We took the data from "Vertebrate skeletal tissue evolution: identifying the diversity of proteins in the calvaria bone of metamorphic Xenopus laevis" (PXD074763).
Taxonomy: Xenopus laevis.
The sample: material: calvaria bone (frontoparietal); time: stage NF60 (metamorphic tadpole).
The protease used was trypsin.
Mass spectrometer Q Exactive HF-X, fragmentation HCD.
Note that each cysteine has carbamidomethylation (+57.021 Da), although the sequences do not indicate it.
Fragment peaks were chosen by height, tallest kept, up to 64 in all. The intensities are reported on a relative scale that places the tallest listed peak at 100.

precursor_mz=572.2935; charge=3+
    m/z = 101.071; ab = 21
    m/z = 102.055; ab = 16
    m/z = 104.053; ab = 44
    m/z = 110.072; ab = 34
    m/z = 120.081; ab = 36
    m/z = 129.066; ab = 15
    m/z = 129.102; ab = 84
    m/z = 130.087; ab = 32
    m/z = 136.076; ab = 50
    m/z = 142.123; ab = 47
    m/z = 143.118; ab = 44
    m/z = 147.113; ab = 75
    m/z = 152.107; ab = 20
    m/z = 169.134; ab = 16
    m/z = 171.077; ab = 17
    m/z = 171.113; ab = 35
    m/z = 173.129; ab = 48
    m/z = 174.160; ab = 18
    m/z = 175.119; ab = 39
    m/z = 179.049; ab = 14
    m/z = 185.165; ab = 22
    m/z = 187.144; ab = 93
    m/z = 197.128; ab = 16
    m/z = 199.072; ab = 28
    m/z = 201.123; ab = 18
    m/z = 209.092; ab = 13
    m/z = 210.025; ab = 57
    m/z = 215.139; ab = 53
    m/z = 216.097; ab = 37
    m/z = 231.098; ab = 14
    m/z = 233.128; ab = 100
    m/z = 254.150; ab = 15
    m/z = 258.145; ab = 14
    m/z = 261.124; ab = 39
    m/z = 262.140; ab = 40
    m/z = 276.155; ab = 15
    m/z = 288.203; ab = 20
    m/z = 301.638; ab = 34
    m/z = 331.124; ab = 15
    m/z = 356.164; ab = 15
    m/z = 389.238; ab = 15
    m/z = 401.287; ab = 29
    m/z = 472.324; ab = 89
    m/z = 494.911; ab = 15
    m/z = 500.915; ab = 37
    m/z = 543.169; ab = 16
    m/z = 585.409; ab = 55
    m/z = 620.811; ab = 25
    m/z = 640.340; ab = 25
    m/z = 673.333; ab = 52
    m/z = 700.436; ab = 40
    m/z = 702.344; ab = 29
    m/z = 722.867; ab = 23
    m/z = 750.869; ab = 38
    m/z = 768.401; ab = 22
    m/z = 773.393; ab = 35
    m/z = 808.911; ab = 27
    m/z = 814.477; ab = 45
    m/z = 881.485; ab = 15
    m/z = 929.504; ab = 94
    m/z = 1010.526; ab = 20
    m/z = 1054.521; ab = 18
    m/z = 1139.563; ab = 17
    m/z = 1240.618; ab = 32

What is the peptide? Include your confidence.
LTPYTEELQNHLEK
Certainty: confident

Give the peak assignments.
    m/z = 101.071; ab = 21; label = imm. Q
    m/z = 102.055; ab = 16; label = imm. E
    m/z = 104.053; ab = 44; label = ?
    m/z = 110.072; ab = 34; label = imm. H
    m/z = 120.081; ab = 36; label = ?
    m/z = 129.066; ab = 15; label = ?
    m/z = 129.102; ab = 84; label = y1-H2O
    m/z = 130.087; ab = 32; label = y1-NH3
    m/z = 136.076; ab = 50; label = imm. Y
    m/z = 142.123; ab = 47; label = ?
    m/z = 143.118; ab = 44; label = ?
    m/z = 147.113; ab = 75; label = y1
    m/z = 152.107; ab = 20; label = ?
    m/z = 169.134; ab = 16; label = ?
    m/z = 171.077; ab = 17; label = ?
    m/z = 171.113; ab = 35; label = ?
    m/z = 173.129; ab = 48; label = ?
    m/z = 174.160; ab = 18; label = ?
    m/z = 175.119; ab = 39; label = ?
    m/z = 179.049; ab = 14; label = ?
    m/z = 185.165; ab = 22; label = ?
    m/z = 187.144; ab = 93; label = a2
    m/z = 197.128; ab = 16; label = b2-H2O
    m/z = 199.072; ab = 28; label = ?
    m/z = 201.123; ab = 18; label = ?
    m/z = 209.092; ab = 13; label = ?
    m/z = 210.025; ab = 57; label = ?
    m/z = 215.139; ab = 53; label = b2
    m/z = 216.097; ab = 37; label = ?
    m/z = 231.098; ab = 14; label = ?
    m/z = 233.128; ab = 100; label = ?
    m/z = 254.150; ab = 15; label = ?
    m/z = 258.145; ab = 14; label = y2-H2O
    m/z = 261.124; ab = 39; label = ?
    m/z = 262.140; ab = 40; label = ?
    m/z = 276.155; ab = 15; label = y2
    m/z = 288.203; ab = 20; label = ?
    m/z = 301.638; ab = 34; label = ?
    m/z = 331.124; ab = 15; label = ?
    m/z = 356.164; ab = 15; label = ?
    m/z = 389.238; ab = 15; label = y3
    m/z = 401.287; ab = 29; label = ?
    m/z = 472.324; ab = 89; label = ?
    m/z = 494.911; ab = 15; label = ?
    m/z = 500.915; ab = 37; label = y12^3
    m/z = 543.169; ab = 16; label = ?
    m/z = 585.409; ab = 55; label = ?
    m/z = 620.811; ab = 25; label = y10^2
    m/z = 640.340; ab = 25; label = y5
    m/z = 673.333; ab = 52; label = ?
    m/z = 700.436; ab = 40; label = ?
    m/z = 702.344; ab = 29; label = y11^2
    m/z = 722.867; ab = 23; label = ?
    m/z = 750.869; ab = 38; label = y12^2
    m/z = 768.401; ab = 22; label = y6
    m/z = 773.393; ab = 35; label = ?
    m/z = 808.911; ab = 27; label = ?
    m/z = 814.477; ab = 45; label = ?
    m/z = 881.485; ab = 15; label = y7
    m/z = 929.504; ab = 94; label = ?
    m/z = 1010.526; ab = 20; label = y8
    m/z = 1054.521; ab = 18; label = ?
    m/z = 1139.563; ab = 17; label = y9
    m/z = 1240.618; ab = 32; label = y10